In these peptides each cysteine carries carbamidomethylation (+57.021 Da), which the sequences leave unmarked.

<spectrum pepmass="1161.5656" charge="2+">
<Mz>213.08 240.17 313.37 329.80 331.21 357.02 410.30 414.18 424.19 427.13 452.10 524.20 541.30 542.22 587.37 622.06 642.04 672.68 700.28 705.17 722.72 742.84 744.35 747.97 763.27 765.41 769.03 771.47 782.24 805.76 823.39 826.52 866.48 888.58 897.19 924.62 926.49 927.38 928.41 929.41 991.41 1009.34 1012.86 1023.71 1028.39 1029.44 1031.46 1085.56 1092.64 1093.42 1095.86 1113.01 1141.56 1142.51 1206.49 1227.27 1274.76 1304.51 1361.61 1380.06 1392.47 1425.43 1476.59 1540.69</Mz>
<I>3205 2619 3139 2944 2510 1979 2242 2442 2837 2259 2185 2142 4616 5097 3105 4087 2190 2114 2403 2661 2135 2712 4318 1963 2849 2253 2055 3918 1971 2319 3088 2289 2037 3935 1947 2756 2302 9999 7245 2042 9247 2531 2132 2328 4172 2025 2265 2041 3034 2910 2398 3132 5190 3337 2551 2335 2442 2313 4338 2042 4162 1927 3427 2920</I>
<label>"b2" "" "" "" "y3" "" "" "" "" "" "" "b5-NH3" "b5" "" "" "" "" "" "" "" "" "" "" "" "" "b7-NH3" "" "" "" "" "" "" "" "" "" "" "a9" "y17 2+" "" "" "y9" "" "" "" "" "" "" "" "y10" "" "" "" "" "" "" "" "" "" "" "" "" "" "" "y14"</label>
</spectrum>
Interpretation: IVEQALQDGYLTPSM(ox)EAEVGR (probable)
Modifications: oxidation on M15 | Elemental formula: C99H160N26O36S | Mass error: -1.8 ppm | Bond coverage: 7 of 20 | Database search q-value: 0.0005 | Organism: Trichodesmium erythraeum | Precursor neutral mass: 2321.117 Da | Order not fixed by the main ion series: I1-V2, E3-Q4, L6-Q7, D8-L11, P13-E18, V19-R21

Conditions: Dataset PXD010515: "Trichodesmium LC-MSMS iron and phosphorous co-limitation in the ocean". Biological source: Trichodesmium erythraeum IMS101. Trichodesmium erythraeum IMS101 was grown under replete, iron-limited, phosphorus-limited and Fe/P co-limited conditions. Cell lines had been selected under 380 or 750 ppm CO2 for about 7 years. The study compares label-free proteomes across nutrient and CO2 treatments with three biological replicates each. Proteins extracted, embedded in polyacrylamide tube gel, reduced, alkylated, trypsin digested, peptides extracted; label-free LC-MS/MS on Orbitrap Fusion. Sample conditions: strain: IMS101. The proteins were cleaved with trypsin. The spectra were recorded on Orbitrap Fusion. Expect fragment mass errors of up to 0.5 m/z.